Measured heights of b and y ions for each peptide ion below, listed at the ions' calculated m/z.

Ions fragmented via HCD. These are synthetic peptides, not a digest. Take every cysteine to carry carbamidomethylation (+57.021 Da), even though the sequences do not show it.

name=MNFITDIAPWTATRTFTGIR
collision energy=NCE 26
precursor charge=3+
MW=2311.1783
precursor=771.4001
mz;RelativeIntensity %;ion
175.119;2.73;y1
246.091;25.02;b2
288.203;0.96;y2
393.159;27.86;b3
506.243;4.75;b4
703.881;13.39;y12++
722.318;0.84;b6
739.399;26.81;y13++
795.941;17.10;y14++
835.402;1.22;b7
850.489;2.72;y7
853.455;22.67;y15++
903.979;100.00;y16++
960.521;32.86;y17++
1034.055;22.53;y18++
1091.076;3.04;y19++

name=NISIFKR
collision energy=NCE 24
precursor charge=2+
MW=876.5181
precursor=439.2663
mz;RelativeIntensity %;ion
175.119;3.85;y1
228.134;22.06;b2
282.187;0.36;y4++
303.214;1.35;y2
315.166;2.84;b3
325.703;10.75;y5++
382.245;9.72;y6++
428.250;0.37;b4
450.282;9.83;y3
563.366;9.81;y4
575.319;0.14;b5
650.398;100.00;y5
703.414;0.13;b6
763.482;1.27;y6

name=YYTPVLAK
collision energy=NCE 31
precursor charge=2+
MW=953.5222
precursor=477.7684
mz;RelativeIntensity %;ion
147.113;18.33;y1
218.150;24.16;y2
264.181;9.85;y5++
314.705;2.30;y6++
327.134;32.96;b2
331.234;37.13;y3
428.182;6.11;b3
430.302;10.42;y4
527.355;71.78;y5
628.403;100.00;y6
791.466;31.18;y7

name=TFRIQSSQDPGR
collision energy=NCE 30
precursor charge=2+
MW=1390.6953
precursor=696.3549
mz;RelativeIntensity %;ion
175.119;5.72;y1
249.123;0.84;b2
329.193;100.00;y3
405.224;1.40;b3
646.367;0.60;b5
659.311;0.79;y6
746.343;1.40;y7
874.401;1.54;y8
987.485;2.21;y9
1063.517;93.16;b9

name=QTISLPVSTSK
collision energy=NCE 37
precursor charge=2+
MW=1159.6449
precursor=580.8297
mz;RelativeIntensity %;ion
147.113;14.14;y1
230.114;11.04;b2
234.145;17.03;y2
309.676;7.97;y6++
335.193;16.65;y3
343.198;2.66;b3
422.225;45.48;y4
466.277;1.40;y9++
521.293;6.79;y5
618.346;100.00;y6
731.430;11.60;y7
818.462;26.07;y8
931.546;12.66;y9
1032.594;2.44;y10

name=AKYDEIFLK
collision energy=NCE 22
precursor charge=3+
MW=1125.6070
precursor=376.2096
mz;RelativeIntensity %;ion
147.113;25.51;y1
200.139;4.65;b2
204.136;11.27;y3++
239.618;2.03;b4++
260.197;22.24;y2
260.678;6.03;y4++
304.140;9.27;b5++
363.203;1.20;b3
407.265;100.00;y3
464.245;2.60;y7++
478.230;11.52;b4
520.349;19.65;y4
528.292;7.47;y8++
607.272;64.16;b5
649.392;2.42;y5
720.356;8.39;b6
764.419;0.85;y6
867.425;2.25;b7

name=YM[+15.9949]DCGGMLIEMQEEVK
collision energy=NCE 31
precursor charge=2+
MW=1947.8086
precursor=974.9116
mz;RelativeIntensity %;ion
147.113;8.52;y1
246.181;8.07;y2
311.106;48.07;b2
426.133;30.18;b3
504.266;26.07;y4
632.325;22.94;y5
763.365;46.92;y6
831.247;9.68;b7
892.408;100.00;y7
944.331;8.71;b8
1005.492;64.06;y8
1118.576;47.61;y9
1249.617;23.69;y10
1363.660;38.92;y12
1638.717;24.07;y14

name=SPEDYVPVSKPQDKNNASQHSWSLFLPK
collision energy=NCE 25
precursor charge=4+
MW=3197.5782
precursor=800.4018
mz;RelativeIntensity %;ion
147.113;7.06;y1
185.092;17.35;b2
244.166;41.36;y2
314.135;11.49;b3
357.250;4.81;y3
429.162;20.45;b4
557.806;5.59;y9++
592.225;22.34;b5
691.293;28.34;b6
699.689;7.78;y18+++
704.434;3.81;y6
741.354;4.50;b20+++
742.387;3.59;y19+++
770.365;8.54;b21+++
771.398;6.41;y20+++
785.891;3.78;b14++
836.771;100.00;y22+++
869.794;14.76;y23+++
878.960;4.74;y15++
890.513;6.80;y7
899.096;2.88;b24+++
924.149;12.01;y24+++
962.491;17.76;y25+++
977.545;9.07;y8
1000.503;4.79;y17++
1005.505;16.99;y26+++
1042.998;4.48;b19++
1049.029;17.54;y18++
1254.653;8.23;y22++
1329.695;3.99;y11

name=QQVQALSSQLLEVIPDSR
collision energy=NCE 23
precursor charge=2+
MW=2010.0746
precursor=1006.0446
mz;RelativeIntensity %;ion
175.119;4.22;y1
257.124;6.06;b2
262.151;14.90;y2
356.193;5.07;b3
377.178;1.10;y3
474.231;100.00;y4
484.251;2.08;b4
555.289;4.16;b5
587.315;33.03;y5
668.373;6.92;b6
686.383;11.18;y6
755.405;2.96;b7
815.426;13.16;y7
828.452;0.83;y15++
842.437;1.07;b8
928.510;8.03;y8
970.495;3.42;b9
1041.594;5.01;y9
1083.579;5.32;b10
1169.652;3.67;y10
1196.663;5.89;b11
1256.684;7.67;y11
1325.706;5.04;b12
1343.717;13.83;y12
1424.774;10.10;b13
1456.801;4.64;y13
1527.838;3.72;y14
1537.858;17.76;b14
1655.896;1.68;y15